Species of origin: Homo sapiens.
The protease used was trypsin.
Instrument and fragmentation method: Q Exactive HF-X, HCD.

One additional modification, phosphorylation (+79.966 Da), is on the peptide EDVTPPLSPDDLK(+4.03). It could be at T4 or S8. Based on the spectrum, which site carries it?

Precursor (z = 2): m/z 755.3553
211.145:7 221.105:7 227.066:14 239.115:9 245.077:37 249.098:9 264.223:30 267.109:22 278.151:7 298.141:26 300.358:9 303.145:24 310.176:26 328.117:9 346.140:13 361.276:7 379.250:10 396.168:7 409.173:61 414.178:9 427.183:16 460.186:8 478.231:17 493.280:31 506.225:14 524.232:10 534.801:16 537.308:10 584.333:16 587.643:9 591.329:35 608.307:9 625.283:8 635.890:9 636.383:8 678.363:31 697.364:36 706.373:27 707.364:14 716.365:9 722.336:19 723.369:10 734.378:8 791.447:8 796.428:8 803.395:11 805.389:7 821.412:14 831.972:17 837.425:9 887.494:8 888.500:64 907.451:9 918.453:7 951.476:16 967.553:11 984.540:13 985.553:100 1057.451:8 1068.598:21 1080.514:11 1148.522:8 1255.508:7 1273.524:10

Checked against y6 at 678.363, y8 at 888.500 and y9 at 985.553: T4 fits, no fit for S8. The peptide is EDVT(+79.97)PPLSPDDLK(+4.03), with the modification on T4.

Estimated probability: 0.99
What each peak is:
264.223  y2
379.250  y3
591.329  y5
678.363  y6
791.447  y7
888.500  y8
985.553  y9
493.280  y9++
245.077  b2
1068.598  y10-H3PO4
534.801  y10-H3PO4++
584.333  y11-H3PO4++
227.066  b2-H2O
427.183  b4-H3PO4
524.232  b5-H3PO4
734.378  b7-H3PO4
821.412  b8-H3PO4
918.453  b9-H3PO4
1148.522  b11-H3PO4
706.373  precursor-H3PO4++
211.145  internal PL
328.117  internal PDD
625.283  internal PLSPDD